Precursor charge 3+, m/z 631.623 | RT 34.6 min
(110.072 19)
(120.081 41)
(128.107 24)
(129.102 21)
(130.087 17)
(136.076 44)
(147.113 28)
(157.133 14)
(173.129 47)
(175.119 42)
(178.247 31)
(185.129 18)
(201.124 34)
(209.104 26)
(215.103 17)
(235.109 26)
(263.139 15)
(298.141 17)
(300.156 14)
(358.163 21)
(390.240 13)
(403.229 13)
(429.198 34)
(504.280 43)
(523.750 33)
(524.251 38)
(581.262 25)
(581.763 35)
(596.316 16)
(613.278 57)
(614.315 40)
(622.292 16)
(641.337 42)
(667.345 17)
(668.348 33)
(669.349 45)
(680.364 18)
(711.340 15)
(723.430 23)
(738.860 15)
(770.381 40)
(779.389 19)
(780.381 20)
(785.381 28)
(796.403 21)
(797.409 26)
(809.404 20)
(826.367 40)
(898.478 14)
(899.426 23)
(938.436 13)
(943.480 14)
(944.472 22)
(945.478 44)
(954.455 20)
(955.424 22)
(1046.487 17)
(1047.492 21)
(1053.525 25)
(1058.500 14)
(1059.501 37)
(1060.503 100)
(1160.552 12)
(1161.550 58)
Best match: RPLNDDDEEEYQEIK
Assignment confidence: 99%
Competing matches: nothing close
PTMs: none
Molecular formula: C79H121N21O33
Calculated mass: 1891.8436 Da
Matched intensity: 17%
Bond coverage: 7 of 14
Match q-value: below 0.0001
Order taken from the database: R1-D5, Y11-I14
Annotated peaks:
(110.072 19) = unassigned
(120.081 41) = unassigned
(128.107 24) = unassigned
(129.102 21) = y1-H2O
(130.087 17) = y1-NH3
(136.076 44) = Y immonium
(147.113 28) = y1
(157.133 14) = unassigned
(173.129 47) = unassigned
(175.119 42) = b3-H2O²⁺
(178.247 31) = unassigned
(185.129 18) = unassigned
(201.124 34) = unassigned
(209.104 26) = unassigned
(215.103 17) = unassigned
(235.109 26) = unassigned
(263.139 15) = unassigned
(298.141 17) = unassigned
(300.156 14) = unassigned
(358.163 21) = unassigned
(390.240 13) = unassigned
(403.229 13) = unassigned
(429.198 34) = unassigned
(504.280 43) = unassigned
(523.750 33) = unassigned
(524.251 38) = unassigned
(581.262 25) = unassigned
(581.763 35) = unassigned
(596.316 16) = b5
(613.278 57) = unassigned
(614.315 40) = unassigned
(622.292 16) = unassigned
(641.337 42) = unassigned
(667.345 17) = unassigned
(668.348 33) = unassigned
(669.349 45) = unassigned
(680.364 18) = y5
(711.340 15) = b6
(723.430 23) = unassigned
(738.860 15) = unassigned
(770.381 40) = unassigned
(779.389 19) = unassigned
(780.381 20) = unassigned
(785.381 28) = unassigned
(796.403 21) = unassigned
(797.409 26) = unassigned
(809.404 20) = y6
(826.367 40) = b7
(898.478 14) = unassigned
(899.426 23) = unassigned
(938.436 13) = y7
(943.480 14) = unassigned
(944.472 22) = unassigned
(945.478 44) = unassigned
(954.455 20) = unassigned
(955.424 22) = b8
(1046.487 17) = unassigned
(1047.492 21) = unassigned
(1053.525 25) = unassigned
(1058.500 14) = unassigned
(1059.501 37) = unassigned
(1060.503 100) = unassigned
(1160.552 12) = unassigned
(1161.550 58) = unassigned

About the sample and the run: The sample was taken from Moorella thermoacetica ATCC 39073. Proteins were cut into peptides with trypsin. Acquisition: HCD on Orbitrap Fusion Lumos.